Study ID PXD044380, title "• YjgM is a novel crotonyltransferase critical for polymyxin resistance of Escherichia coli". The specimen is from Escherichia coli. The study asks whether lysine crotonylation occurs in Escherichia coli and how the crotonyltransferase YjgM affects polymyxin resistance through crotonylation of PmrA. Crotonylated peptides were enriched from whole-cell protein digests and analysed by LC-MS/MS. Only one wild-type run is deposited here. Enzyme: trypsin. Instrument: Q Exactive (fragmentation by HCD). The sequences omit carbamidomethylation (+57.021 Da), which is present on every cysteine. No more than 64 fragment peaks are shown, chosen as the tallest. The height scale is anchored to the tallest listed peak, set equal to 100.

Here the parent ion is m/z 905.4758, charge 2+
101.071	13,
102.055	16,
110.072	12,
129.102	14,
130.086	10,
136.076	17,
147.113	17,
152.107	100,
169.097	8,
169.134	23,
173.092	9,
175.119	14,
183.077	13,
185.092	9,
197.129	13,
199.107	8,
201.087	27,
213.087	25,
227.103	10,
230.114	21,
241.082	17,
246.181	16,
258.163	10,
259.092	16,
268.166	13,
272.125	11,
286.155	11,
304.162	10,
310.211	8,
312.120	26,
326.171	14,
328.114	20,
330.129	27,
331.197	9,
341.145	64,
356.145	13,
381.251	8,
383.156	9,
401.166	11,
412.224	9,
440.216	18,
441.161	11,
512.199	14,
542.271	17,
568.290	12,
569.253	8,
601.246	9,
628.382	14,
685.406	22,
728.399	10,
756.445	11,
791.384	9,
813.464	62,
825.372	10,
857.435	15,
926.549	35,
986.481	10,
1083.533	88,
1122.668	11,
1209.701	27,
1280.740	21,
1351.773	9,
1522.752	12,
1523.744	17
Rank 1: EAEEAASK[Crotonyl]IGAGPWVVK [0.99]
Modifications: crotonylation on K8
Formula: C82H128N20O26
Mass error: +3.4 ppm
Intensity explained: 40%
Cleavages seen: 13 of 16
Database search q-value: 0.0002
Protein match: Succinate--CoA ligase [ADP-forming] subunit beta (sucC, P0A838)
Protein's organism: Escherichia coli
Observed mass: 1808.937 Da
Order not shown by the fragments: E1-A2, P13-V15
Explained peaks: 102.055: a1 | 129.102: y1-H2O | 130.086: y1-NH3 | 147.113: y1 | 173.092: a2 | 183.077: b2-H2O | 201.087: b2 | 230.114: internal AAS | 246.181: y2 | 272.125: internal EAA | 312.120: b3-H2O | 330.129: b3 | 401.166: internal AEEA | 441.161: b4-H2O | 512.199: b5-H2O | 601.246: b6 | 628.382: y5 | 685.406: y6 | 756.445: y7 | 813.464: y8 | 926.549: y9 | 1122.668: y10 | 1209.701: y11 | 1280.740: y12 | 1351.773: y13